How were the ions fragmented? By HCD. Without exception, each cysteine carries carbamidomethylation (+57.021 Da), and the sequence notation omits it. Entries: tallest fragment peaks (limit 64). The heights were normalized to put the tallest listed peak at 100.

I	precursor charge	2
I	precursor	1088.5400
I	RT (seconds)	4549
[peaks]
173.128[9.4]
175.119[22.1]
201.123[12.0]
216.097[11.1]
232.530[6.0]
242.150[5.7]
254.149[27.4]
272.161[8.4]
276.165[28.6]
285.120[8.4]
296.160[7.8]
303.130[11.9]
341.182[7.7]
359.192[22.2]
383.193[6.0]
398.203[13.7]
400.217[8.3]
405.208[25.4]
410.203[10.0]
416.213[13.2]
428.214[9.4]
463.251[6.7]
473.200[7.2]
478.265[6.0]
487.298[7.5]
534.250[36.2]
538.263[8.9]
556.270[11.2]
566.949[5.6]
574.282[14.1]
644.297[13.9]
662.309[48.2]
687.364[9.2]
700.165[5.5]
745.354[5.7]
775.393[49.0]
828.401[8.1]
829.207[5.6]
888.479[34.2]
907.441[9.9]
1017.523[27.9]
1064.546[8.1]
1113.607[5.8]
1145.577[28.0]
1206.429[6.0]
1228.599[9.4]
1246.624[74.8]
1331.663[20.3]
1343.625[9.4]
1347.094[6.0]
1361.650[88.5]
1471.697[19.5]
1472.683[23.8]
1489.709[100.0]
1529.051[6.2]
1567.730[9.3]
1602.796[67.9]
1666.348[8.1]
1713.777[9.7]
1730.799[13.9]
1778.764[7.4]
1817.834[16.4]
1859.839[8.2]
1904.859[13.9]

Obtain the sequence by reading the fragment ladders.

The precursor's neutral mass is 2175.065 Da, given m/z 1088.5400 and charge 2+.

Beginning at water plus a proton (19.018), read the y ions from the C-terminus:
y1 175.119: +156.101 = R
y2 276.165: +101.046 = T
y3 405.208: +129.043 = E
y4 534.250: +129.042 = E
y5 662.309: +128.059 = Q
y6 775.393: +113.084 = L/I
y7 888.479: +113.086 = L/I
y8 1017.523: +129.044 = E
y9 1145.577: +128.054 = Q
y10 1246.624: +101.047 = T
y11 1361.650: +115.026 = D
y12 1489.709: +128.059 = Q
y13 1602.796: +113.087 = L/I
The last y ion falls 573.28 short of MH+, which corresponds to a stretch that the mass alone does not identify

Start at 1.007 (a proton) and follow the b series from the N-terminus:
b 272.161: +271.154 = a stretch that the mass alone does not identify
b 359.192: +87.031 = S
b 574.282: +215.090 = a gap that could be N + T, or Q + S
b 687.364: +113.082 = L/I

Combined: [gap 271.154]S[gap 215.090]LQDTQELLQEETR. These steps give only the mass of each gap. Any L could be I.

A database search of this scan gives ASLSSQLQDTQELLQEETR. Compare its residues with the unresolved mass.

ASL accounts for the 271.154 gap (calc. 271.153).
SQ accounts for the 215.090 gap (calc. 215.091).
Its calculated mass is 2175.066 Da, and the precursor gives 2175.065.

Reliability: confident
Peak labels: 175.119 -> y(1)+ | 276.165 -> y(2)+ | 405.208 -> y(3)+ | 534.250 -> y(4)+ | 662.309 -> y(5)+ | 775.393 -> y(6)+ | 888.479 -> y(7)+ | 1017.523 -> y(8)+ | 1145.577 -> y(9)+ | 1246.624 -> y(10)+ | 1361.650 -> y(11)+ | 1489.709 -> y(12)+ | 745.354 -> y(12)++ | 1602.796 -> y(13)+ | 272.161 -> b(3)+ | 359.192 -> b(4)+ | 574.282 -> b(6)+ | 687.364 -> b(7)+ | 644.297 -> y(5)-H2O+ | 1471.697 -> y(12)-H2O+ | 1472.683 -> y(12)-NH3+ | 254.149 -> b(3)-H2O+ | 341.182 -> b(4)-H2O+ | 428.214 -> b(5)-H2O+ | 556.270 -> b(6)-H2O+ | 173.128 -> internal-SL-CO | 201.123 -> internal-SL | 216.097 -> internal-SQ | 242.150 -> internal-QL | 285.120 -> internal-SSQ-H2O | 303.130 -> internal-SSQ | 416.213 -> internal-LSSQ | 473.200 -> internal-QDTQ